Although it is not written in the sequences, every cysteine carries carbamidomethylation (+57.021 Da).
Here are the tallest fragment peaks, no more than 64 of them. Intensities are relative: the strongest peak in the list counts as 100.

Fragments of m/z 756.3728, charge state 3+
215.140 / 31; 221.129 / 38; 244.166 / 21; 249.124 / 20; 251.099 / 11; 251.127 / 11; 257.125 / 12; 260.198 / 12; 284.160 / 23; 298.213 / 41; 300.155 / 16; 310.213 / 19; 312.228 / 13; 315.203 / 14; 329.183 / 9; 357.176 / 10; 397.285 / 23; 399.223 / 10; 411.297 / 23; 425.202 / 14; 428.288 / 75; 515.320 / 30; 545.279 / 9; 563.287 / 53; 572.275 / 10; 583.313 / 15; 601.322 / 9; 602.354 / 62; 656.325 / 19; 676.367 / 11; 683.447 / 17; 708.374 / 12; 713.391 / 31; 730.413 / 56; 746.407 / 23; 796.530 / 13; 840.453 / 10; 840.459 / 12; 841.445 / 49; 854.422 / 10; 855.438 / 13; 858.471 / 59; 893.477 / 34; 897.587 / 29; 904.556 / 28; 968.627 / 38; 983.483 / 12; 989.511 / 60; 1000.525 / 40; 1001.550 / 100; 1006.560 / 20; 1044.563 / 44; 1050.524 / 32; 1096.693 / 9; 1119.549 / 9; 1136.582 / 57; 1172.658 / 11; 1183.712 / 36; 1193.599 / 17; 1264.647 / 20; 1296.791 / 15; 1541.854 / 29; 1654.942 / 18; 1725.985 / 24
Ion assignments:
y2+ +LK: 260.198
y4+ +PA: 428.288
y5+ +S: 515.320
y6+ +S: 602.354
y7+ +Q: 730.413
y8+ +Q: 858.471
y9+ +M: 989.511
y10+ +F: 1136.582
y18++: 983.483
b6+: 601.322
y7-NH3+: 713.391
y8-H2O+: 840.459
y8-NH3+: 841.445
y10-NH3+: 1119.549
b3-H2O+: 284.160
b6-H2O+: 583.313
internal EGL: 300.155
internal VEGL: 399.223
Possible identities:
* TTVEGLLDNGMFMQQSSPALK, probability 99%
Modified residues: none; Elemental formula: C97H159N25O33S2; Theoretical neutral mass: 2266.0974 Da; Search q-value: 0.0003; Protein match: Proteins of 100 residues with WXG (SRIMR7_31020, A0ABY3ZDS8); Protein positions: 36-56; Species: Streptomyces rimosus

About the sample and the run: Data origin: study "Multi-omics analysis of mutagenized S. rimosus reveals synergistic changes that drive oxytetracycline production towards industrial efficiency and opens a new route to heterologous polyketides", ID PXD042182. Sample origin: Streptomyces rimosus subsp. rimosus. The sample: material: cells. The protease here was trypsin. Data acquired on Q Exactive HF. Fragment m/z values are singly charged equivalents where a charge could be assigned, and as recorded otherwise.